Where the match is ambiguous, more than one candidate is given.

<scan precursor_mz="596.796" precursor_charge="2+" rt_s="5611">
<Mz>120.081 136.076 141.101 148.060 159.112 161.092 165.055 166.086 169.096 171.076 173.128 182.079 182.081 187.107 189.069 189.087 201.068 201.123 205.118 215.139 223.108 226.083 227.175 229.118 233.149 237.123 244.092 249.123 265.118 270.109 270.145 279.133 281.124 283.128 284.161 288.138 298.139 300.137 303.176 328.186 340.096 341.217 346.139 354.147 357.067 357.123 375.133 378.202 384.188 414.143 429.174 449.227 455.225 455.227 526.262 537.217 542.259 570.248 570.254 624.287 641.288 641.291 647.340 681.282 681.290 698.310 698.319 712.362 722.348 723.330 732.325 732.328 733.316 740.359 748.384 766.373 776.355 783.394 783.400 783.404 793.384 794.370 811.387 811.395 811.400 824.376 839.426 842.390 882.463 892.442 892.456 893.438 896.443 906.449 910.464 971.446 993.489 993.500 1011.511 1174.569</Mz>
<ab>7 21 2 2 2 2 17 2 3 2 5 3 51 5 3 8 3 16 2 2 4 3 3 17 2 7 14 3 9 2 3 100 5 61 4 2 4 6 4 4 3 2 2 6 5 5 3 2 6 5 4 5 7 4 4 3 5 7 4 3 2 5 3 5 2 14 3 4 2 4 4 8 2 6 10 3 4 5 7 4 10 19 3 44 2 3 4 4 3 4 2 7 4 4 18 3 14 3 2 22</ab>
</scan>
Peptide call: APTANADGLVTY 98%
Modifications: none
Formula: C52H81N13O19
Calculated monoisotopic mass: 1191.5772 Da
Explained intensity: 41%
Cleavages seen: 9 of 11
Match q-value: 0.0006
Measured neutral mass: 1191.577 Da
Labelled peaks: 182.081 = y1 +Y, 283.128 = y2 +T, 169.096 = b2 +AP, 270.145 = b3 +T, 455.225 = b5 +AN, 526.262 = b6 +A, 641.288 = b7 +D, 698.310 = b8 +G, 811.395 = b9 +L, 910.464 = b10 +V, 1011.511 = b11 +T, 265.118 = y2-H2O, 681.282 = b8-NH3, 793.384 = b9-H2O, 794.370 = b9-NH3, 892.456 = b10-H2O, 893.438 = b10-NH3, 993.500 = b11-H2O, 141.101 = a2, 783.400 = a9, 882.463 = a10, 244.092 = ADG internal, 384.188 = PTAN internal, 570.254 = PTANAD internal, 136.076 = immonium Y

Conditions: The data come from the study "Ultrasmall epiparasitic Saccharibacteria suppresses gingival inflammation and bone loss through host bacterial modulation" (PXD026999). Organism of origin: Schaalia odontolytica. The study asks how association with the ultrasmall epibiont Saccharibacteria (TM7) changes its host bacterium Schaalia odontolytica XH001 and its ability to induce periodontal inflammation. Cell wall proteomes of XH001 cultures with and without the TM7 epibiont (5 biological replicates each) were compared by nanoLC-MS/MS. Conditions of this sample: material: cell wall; medium: brain heart infusion (BHI) broth; time: 24 h growth; extract: mutanolysin-released cell wall proteins. Enzyme used for proteolysis: trypsin. The instrument used was Orbitrap Fusion.